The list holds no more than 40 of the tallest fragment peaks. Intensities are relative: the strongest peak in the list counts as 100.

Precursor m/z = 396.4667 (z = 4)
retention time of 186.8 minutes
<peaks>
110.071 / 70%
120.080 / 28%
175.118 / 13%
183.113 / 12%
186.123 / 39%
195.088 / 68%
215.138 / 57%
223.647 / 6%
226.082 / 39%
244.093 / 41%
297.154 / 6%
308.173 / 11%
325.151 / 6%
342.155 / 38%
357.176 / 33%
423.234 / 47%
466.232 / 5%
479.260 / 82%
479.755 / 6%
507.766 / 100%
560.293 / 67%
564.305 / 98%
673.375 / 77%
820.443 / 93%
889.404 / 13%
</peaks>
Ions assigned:
m/z 175.118: y1
m/z 423.234: y3
m/z 560.293: y4
m/z 673.375: y5
m/z 820.443: y6
m/z 479.260: y7^2+
m/z 507.766: y8^2+
m/z 564.305: y9^2+
m/z 357.176: b3
m/z 215.138: a2
m/z 195.088: GH internal
m/z 226.082: EN-H2O internal
m/z 244.093: EN internal
m/z 308.173: LGH internal
m/z 342.155: GHF internal
m/z 110.071: imm H
m/z 120.080: imm F
Proposed peptide: IENVLGHFLHFTR
ID confidence: very strong
Mods: none
Elemental formula: C74H111N21O18
Calculated monoisotopic mass: 1581.8416 Da
Precursor mass error: -2.5 ppm
Backbone bonds with an ion: 9 of 12
From protein: Rhs-related protein (PP_3108, Q88I91)
Location: 358-370
Protein's organism: Pseudomonas putida

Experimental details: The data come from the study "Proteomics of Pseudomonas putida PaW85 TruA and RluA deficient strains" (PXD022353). The material is from Pseudomonas putida KT2440. Sample conditions: strain: PaW85 (KT2440 isogenic); material: whole cells; genotype: truA deletion; medium: M9 glucose + casamino acids; time: mid-log phase. Proteolytic enzyme: trypsin. Which instrument? LTQ Orbitrap XL.